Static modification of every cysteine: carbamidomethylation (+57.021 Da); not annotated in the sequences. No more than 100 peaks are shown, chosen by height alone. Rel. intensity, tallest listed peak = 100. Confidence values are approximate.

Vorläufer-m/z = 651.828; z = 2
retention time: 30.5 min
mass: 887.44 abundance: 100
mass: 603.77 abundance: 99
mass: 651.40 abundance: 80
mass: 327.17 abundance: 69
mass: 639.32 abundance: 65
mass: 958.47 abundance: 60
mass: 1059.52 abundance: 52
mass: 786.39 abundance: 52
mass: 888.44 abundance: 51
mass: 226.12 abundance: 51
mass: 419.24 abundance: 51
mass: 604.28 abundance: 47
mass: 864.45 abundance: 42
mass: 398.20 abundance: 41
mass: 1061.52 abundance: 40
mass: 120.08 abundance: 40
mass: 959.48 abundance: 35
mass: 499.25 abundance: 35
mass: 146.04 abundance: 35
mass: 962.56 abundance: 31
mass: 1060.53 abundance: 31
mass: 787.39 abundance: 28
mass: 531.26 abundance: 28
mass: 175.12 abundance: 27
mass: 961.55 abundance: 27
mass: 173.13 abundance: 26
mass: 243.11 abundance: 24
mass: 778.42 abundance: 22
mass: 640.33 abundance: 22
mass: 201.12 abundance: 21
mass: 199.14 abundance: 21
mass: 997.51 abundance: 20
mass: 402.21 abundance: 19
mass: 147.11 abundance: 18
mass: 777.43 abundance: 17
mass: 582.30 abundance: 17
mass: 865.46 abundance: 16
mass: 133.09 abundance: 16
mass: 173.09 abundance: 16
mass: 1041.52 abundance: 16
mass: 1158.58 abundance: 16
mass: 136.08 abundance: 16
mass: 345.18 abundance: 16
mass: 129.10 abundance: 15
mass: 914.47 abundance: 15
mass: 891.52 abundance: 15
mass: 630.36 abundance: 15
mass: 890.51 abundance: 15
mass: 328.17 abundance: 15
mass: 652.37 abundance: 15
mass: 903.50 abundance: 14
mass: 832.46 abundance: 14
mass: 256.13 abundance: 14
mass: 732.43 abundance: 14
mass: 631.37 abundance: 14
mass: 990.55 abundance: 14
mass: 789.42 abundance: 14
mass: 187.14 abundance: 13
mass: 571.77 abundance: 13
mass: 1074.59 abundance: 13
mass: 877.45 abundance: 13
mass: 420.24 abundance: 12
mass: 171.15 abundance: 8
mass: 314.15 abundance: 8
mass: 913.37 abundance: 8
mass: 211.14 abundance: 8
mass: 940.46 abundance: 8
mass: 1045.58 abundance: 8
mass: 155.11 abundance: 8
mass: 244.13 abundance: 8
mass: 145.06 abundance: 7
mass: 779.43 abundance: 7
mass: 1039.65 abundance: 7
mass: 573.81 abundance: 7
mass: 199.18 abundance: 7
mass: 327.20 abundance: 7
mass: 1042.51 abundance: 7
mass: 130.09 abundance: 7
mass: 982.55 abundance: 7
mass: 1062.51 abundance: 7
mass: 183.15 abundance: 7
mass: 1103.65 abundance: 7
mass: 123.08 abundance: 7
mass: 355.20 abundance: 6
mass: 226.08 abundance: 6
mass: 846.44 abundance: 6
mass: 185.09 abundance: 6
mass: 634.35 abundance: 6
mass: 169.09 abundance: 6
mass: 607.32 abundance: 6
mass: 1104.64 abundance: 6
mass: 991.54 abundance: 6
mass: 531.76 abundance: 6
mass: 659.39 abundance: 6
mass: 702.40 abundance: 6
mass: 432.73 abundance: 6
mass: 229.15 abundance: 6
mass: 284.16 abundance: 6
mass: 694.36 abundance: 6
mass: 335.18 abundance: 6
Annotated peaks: 175.12 = y1 +R, 419.24 = y3 +PF, 582.30 = y4 +Y, 639.32 = y5 +G, 786.39 = y6 +F, 887.44 = y7 +T, 958.47 = y8 +A, 1059.52 = y9 +T, 1158.58 = y10 +V, 145.06 = b1 +[+43.0058]-T, 244.13 = b2 +V, 345.18 = b3 +T, 402.21 = y3-NH3, 940.46 = y8-H2O, 1041.52 = y9-H2O, 226.12 = b2-H2O, 327.17 = b3-H2O, 398.20 = b4-H2O, 499.25 = b5-H2O, 173.09 = internal-TA, 173.13 = internal-VT-CO, 201.12 = internal-VT, 120.08 = Imm-F, 136.08 = Imm-Y, 328.17 = b3-H2O isotope, 420.24 = y3 isotope, 640.33 = y5 isotope, 787.39 = y6 isotope, 888.44 = y7 isotope, 959.48 = y8 isotope, 1060.53 = y9 isotope
Top hit: [+43.0058]-TVTATFGYPFR (99%)
Mods: carbamylation on the N-terminus | Formula: C61H87N15O17 | Calculated monoisotopic mass: 1301.6404 Da | Matched intensity: 49% | Cleavages seen: 9 of 10 | Protein match: Synaptophysin-like protein 1 (SYPL1, Q16563) | Species: Homo sapiens | Order not shown by the fragments: P9-F10

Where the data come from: Sample: Homo sapiens. Sample conditions: run type: fraction series; strain: HEK293; material: cells; fraction: 08. The proteins underwent trypsin digestion. Dissociation method: HCD.